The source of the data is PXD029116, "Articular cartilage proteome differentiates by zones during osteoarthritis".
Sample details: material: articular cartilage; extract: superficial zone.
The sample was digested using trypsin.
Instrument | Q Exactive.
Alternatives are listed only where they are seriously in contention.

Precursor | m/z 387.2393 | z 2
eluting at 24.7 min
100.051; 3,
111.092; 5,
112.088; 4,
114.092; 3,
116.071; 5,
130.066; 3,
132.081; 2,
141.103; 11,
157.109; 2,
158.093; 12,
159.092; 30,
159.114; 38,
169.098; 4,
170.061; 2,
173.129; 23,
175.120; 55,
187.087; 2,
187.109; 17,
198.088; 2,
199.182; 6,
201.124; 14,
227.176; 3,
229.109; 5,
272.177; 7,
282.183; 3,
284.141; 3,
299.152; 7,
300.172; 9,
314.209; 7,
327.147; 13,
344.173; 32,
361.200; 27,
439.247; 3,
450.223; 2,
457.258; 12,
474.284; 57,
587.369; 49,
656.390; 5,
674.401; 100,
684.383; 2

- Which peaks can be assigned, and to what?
  112.088 Imm-R-NH3; 157.109 y_1-H2O+; 158.093 y_1-NH3+; 159.114 a_2+; 169.098 b_2-H2O+; 173.129 internal SL-CO; 175.120 y_1+; 187.109 b_2+; 201.124 internal SL; 282.183 b_3-H2O+; 300.172 internal KGN; 457.258 y_4-NH3+; 474.284 y_4+; 587.369 y_5+; 656.390 y_6-H2O+; 674.401 y_6+

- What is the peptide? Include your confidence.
  VSLKGNR
Match confidence: fairly high, 90%

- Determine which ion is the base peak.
  m/z 674.401 is due to y_6+, that is, the last 6 residues (SLKGNR), charge 1+.

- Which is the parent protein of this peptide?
  Bcl-2-associated transcription factor 1 (BCLAF1, Q9NYF8), residues 442 to 448.

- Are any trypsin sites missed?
  Cleavage was missed after K4, for a total of 1.

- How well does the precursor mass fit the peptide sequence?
  m/z (calc) = 387.2350; error = +11.0 ppm.